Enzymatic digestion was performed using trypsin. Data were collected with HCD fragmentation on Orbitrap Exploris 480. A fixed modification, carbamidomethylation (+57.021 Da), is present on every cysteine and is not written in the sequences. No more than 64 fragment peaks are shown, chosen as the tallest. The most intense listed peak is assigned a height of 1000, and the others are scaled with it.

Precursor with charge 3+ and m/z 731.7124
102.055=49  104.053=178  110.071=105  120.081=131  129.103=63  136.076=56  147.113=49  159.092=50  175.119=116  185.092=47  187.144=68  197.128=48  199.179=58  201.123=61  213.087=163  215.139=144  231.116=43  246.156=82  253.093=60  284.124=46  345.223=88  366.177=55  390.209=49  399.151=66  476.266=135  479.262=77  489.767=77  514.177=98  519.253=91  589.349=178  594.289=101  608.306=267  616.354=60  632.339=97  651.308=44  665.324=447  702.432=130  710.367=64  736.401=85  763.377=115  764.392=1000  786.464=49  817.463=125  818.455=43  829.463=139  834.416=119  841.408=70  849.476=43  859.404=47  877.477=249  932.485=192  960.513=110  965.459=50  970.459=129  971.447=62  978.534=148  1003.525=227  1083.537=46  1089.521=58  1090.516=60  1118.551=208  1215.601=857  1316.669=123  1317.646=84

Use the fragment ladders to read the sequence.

Charge 3+ and m/z 731.7124 put the neutral mass of the precursor at 2192.115 Da.

y series, reading in from the C-terminus, initial value water plus a proton (19.018):
y1 175.119: +156.101 = R
y2 246.156: +71.037 = A
y3 345.223: +99.067 = V
y4 476.266: +131.043 = M
y5 589.349: +113.083 = L/I
y6 702.432: +113.083 = L/I
y7 817.463: +115.031 = D
y8 932.485: +115.022 = D
y9 1003.525: +71.040 = A
y10 1118.551: +115.026 = D
y11 1215.601: +97.050 = P
Step from the last y ion to MH+: 977.52 = an unassigned stretch

b ladder as read from the N-terminus, with a proton (1.007) as the base:
b2 253.093: +252.086 = tentatively D + H, order unknown
b3 366.177: +113.084 = L/I
b4 479.262: +113.085 = L/I
b5 594.289: +115.027 = D
b6 665.324: +71.035 = A
b7 764.392: +99.068 = V
b8 877.477: +113.085 = L/I
b9 978.534: +101.057 = T

Sequence with mass gaps: (252.086 Da)LLDAVLTPDADDLLMVAR. Mass does not tell L from I, so L stands for either.

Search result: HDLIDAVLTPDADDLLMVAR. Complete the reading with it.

Gap 252.086 -> HD (252.086)
The whole peptide comes to 2192.115 Da, against 2192.115 measured.

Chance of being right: 99%
Assignments:
104.053: immonium M
110.071: immonium H
175.119: y1
185.092: PD-CO internal
187.144: LT-CO internal
197.128: LT-H2O internal
213.087: PD internal
215.139: LT internal
231.116: MV internal
246.156: y2
253.093: b2
284.124: PDA internal
345.223: y3
366.177: b3
399.151: PDAD internal
476.266: y4
479.262: b4
489.767: b9 2+
514.177: PDADD internal
589.349: y5
594.289: b5
608.306: y11 2+
665.324: b6
702.432: y6
736.401: a7
764.392: b7
817.463: y7
877.477: b8
932.485: y8
960.513: b9-H2O
978.534: b9
1003.525: y9
1118.551: y10
1215.601: y11